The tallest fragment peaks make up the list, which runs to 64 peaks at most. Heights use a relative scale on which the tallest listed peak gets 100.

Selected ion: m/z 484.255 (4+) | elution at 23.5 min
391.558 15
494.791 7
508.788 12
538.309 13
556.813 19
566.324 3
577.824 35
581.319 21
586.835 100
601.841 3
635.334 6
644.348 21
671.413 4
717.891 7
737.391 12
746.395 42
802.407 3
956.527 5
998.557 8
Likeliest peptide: VVDEGFDPSYGARPLRR (very likely, 90%)
Calculated monoisotopic mass: 1932.9806 Da
Matched intensity: 77%
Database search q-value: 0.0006
Precursor neutral mass: 1932.991 Da
Residues the ladder does not order: V1-E4, Y10-R17
Labelled peaks: 494.791 = y8(2+), 538.309 = y9(2+), 586.835 = y10(2+), 391.558 = y10(3+), 644.348 = y11(2+), 717.891 = y12(2+), 746.395 = y13(2+), 577.824 = y10-H2O(2+), 635.334 = y11-H2O(2+), 737.391 = y13-H2O(2+)

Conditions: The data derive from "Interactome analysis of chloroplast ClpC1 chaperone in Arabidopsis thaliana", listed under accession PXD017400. Organism of origin: Arabidopsis thaliana. Conditions of this sample: material: rosette leaf, StrepTactin affinity eluate. Proteins were proteolysed with trypsin. These spectra were measured on Q Exactive.